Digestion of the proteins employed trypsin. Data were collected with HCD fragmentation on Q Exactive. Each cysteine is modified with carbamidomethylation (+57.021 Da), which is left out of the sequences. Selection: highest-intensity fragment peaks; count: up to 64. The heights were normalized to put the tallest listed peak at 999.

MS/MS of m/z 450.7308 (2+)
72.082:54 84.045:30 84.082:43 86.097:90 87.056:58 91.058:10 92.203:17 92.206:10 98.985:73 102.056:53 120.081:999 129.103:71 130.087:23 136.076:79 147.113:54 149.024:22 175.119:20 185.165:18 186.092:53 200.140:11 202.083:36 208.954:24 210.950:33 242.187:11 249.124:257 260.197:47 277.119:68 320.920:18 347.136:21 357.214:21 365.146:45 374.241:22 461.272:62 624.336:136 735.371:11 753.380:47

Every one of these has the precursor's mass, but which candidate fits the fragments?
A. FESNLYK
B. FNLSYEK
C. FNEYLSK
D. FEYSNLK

Chosen: D (FEYSNLK). Looking at matched b and y ions, we get 4 for A, 2 for B, 2 for C and 7 for D.

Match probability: 0.99
Ions assigned:
147.11 y1 +K
260.20 y2 +L
374.24 y3 +N
461.27 y4 +S
624.34 y5 +Y
753.38 y6 +E
277.12 b2 +FE
129.10 y1-H2O
130.09 y1-NH3
242.19 y2-H2O
357.21 y3-NH3
735.37 y6-H2O
249.12 a2
202.08 internal SN
347.14 internal YSN-H2O
365.15 internal YSN
84.05 Imm-E-H2O
84.08 Imm-K-NH3
86.10 Imm-L/I
87.06 Imm-N
102.06 Imm-E
120.08 Imm-F
136.08 Imm-Y